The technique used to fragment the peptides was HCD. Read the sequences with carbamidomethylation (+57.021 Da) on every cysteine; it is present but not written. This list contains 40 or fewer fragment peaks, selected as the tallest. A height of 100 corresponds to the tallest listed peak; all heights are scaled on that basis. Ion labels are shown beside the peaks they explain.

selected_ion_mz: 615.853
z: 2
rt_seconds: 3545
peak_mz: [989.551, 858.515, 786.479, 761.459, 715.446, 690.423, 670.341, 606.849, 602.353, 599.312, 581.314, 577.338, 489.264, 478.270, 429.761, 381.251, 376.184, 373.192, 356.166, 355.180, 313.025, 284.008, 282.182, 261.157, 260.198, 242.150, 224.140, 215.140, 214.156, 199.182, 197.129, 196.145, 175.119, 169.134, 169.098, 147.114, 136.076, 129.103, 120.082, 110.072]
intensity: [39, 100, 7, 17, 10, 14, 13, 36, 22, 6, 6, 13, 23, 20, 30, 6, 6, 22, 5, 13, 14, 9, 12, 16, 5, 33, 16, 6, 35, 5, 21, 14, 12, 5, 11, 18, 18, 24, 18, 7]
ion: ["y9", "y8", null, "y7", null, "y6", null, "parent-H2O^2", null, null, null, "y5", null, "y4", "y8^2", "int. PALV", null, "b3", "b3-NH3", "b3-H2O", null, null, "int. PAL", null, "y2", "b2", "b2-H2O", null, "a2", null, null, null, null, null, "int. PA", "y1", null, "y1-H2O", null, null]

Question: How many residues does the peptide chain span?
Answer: 11 residues long.

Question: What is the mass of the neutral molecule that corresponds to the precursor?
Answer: (m/z − 1.00728) × 2 = 1229.691 Da.

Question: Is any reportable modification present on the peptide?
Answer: The answer is no.

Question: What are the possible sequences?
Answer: QLMPALVSMLK
Reliability: 0.99
Could also be: none found